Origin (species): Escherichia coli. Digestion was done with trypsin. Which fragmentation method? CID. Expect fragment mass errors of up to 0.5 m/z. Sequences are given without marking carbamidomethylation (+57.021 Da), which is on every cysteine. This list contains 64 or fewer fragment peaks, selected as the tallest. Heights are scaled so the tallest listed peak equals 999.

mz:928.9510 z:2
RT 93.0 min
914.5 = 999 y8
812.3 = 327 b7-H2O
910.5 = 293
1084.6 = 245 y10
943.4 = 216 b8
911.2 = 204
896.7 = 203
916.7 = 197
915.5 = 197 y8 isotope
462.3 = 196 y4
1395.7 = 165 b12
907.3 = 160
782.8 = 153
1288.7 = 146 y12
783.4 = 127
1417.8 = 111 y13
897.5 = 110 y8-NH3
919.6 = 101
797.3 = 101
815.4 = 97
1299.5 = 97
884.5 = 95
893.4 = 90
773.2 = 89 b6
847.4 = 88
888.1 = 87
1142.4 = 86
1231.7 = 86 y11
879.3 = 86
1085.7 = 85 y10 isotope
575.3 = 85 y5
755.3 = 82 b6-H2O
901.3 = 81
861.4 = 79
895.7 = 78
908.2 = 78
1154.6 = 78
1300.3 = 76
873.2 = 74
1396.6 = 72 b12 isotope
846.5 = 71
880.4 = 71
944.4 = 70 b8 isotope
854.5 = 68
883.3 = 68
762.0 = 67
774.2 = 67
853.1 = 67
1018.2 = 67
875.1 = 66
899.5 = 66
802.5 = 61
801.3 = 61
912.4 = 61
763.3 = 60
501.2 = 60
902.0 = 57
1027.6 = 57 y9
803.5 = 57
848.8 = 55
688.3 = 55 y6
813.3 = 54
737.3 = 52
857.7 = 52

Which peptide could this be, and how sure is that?
EYFEGM[Oxidation]GLPELISEVK (0.99)